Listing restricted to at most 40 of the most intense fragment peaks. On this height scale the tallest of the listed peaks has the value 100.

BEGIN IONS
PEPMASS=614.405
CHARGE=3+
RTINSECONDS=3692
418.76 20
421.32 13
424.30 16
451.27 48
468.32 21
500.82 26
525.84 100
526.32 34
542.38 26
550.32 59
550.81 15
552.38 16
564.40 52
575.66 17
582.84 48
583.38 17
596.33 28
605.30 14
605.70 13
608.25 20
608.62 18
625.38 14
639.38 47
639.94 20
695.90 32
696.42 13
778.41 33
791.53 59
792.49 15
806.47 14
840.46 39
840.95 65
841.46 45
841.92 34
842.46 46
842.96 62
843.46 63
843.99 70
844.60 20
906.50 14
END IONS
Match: [TMTpro]-K[TMTpro]AEILINK[TMTpro] (70%) / [TMTpro]-NALK[TMTpro]ELLK[TMTpro] (10%)
Peak annotations, assuming the first: y1 451.27; y4 791.53; b4++ 525.84; b5++ 582.84; b6++ 639.38; b7++ 695.90; p-H2O+++ 608.62; y4 isotope 792.49

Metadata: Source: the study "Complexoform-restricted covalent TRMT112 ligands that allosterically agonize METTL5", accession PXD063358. The specimen is from Homo sapiens. Experimental condition: strain: Ramos; material: cells; extract: streptavidin enrichment of probe-labelled proteins (protein-directed ABPP); method: TMT multiplex, MS3, Orbitrap; multiplexed conditions: DMSO or competitors FWG-1A, FWG-1B, FWG-2A, FWG-2B (50 µM, 3 h) followed by alkyne probes FWG-3A, FWG-3B, FWG-4A, FWG-4B (10 µM, 1 h); fraction: 09. Cleavage enzyme: trypsin. Peptide fragmentation: CID. MS2 resolution: low (0.5 m/z tolerance).